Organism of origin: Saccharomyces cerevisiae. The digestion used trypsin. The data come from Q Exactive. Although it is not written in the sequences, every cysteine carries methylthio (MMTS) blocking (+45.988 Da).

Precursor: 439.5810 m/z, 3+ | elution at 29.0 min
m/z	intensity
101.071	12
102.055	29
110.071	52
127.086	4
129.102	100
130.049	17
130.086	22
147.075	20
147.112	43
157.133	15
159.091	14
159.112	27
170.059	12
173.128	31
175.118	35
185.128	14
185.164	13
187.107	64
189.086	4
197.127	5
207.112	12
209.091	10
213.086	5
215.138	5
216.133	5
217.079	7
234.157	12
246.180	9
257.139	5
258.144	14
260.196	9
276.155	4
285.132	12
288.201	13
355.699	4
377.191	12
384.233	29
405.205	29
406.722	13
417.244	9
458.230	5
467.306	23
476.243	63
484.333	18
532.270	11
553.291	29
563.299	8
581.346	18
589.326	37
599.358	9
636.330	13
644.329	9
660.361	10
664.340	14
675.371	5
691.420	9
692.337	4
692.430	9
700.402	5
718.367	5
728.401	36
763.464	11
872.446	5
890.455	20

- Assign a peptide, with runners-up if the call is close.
    KKTANNQTNGIK 99%

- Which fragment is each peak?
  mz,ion
147.112,y1
260.196,y2
159.112,y3²⁺
216.133,y4²⁺
660.361,y6
129.102,b2²⁺
130.086,y1-NH3
258.144,y5-NH3²⁺
101.071,imm(Q)

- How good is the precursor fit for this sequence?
  Theory gives m/z 439.5809; the error is then +0.3 ppm.

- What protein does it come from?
  Protein HIR2 (HIR2, P32480), residues 421 to 432.

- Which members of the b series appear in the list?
  b2.